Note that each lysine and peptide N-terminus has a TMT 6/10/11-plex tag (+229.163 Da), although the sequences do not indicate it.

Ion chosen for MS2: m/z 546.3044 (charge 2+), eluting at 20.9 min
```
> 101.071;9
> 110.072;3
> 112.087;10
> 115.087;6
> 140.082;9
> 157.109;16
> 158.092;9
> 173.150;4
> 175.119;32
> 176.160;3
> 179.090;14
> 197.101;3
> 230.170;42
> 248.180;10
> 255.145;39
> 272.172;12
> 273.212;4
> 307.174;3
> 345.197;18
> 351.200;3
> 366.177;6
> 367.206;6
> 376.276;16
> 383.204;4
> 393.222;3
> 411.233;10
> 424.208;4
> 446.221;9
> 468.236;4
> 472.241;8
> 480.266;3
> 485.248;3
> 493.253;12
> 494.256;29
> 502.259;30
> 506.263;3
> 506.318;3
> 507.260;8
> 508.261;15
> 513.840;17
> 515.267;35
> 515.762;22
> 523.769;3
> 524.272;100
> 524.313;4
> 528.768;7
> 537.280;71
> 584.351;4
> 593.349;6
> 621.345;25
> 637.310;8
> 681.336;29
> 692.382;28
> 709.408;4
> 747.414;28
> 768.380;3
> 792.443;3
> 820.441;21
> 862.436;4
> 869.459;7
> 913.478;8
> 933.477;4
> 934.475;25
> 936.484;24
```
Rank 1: DYIAQPR, probability 0.98
Mods: only the fixed ones
Chemical formula: C46[13C]4H79N12[15N]O14
Theoretical neutral mass: 1090.5974 Da
Explained intensity: 36%
Cleavages seen: 6 of 6
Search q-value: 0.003
Protein: Vacuolar proton pump subunit B (VATB, A0A5B9Y2E3)
Residues: 16-22
Observed mass: 1090.594 Da
Stretches of unproven order: none
Fragment annotation:
```
> 101.071;9 immonium Q
> 110.072;3 none
> 112.087;10 immonium R-NH3
> 115.087;6 none
> 140.082;9 none
> 157.109;16 y1-H2O
> 158.092;9 y1-NH3
> 173.150;4 none
> 175.119;32 y1
> 176.160;3 none
> 179.090;14 none
> 197.101;3 none
> 230.170;42 intact tag
> 248.180;10 none
> 255.145;39 y2-NH3
> 272.172;12 y2
> 273.212;4 none
> 307.174;3 none
> 345.197;18 b1
> 351.200;3 none
> 366.177;6 none
> 367.206;6 none
> 376.276;16 none
> 383.204;4 y3-NH3
> 393.222;3 none
> 411.233;10 none
> 424.208;4 none
> 446.221;9 none
> 468.236;4 none
> 472.241;8 none
> 480.266;3 a2
> 485.248;3 none
> 493.253;12 none
> 494.256;29 none
> 502.259;30 none
> 506.263;3 none
> 506.318;3 none
> 507.260;8 none
> 508.261;15 b2
> 513.840;17 none
> 515.267;35 none
> 515.762;22 none
> 523.769;3 none
> 524.272;100 none
> 524.313;4 none
> 528.768;7 none
> 537.280;71 none
> 584.351;4 y5
> 593.349;6 a3
> 621.345;25 b3
> 637.310;8 none
> 681.336;29 none
> 692.382;28 b4
> 709.408;4 none
> 747.414;28 y6
> 768.380;3 none
> 792.443;3 a5
> 820.441;21 b5
> 862.436;4 none
> 869.459;7 none
> 913.478;8 none
> 933.477;4 none
> 934.475;25 none
> 936.484;24 none
```

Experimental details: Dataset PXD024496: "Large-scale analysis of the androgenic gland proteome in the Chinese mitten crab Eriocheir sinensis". Organism of origin: Eriocheir sinensis. Recorded for this sample: material: androgenic gland. The peptides come from proteins digested with trypsin. The fragmentation method was HCD, and the measurements were made on Q Exactive HF.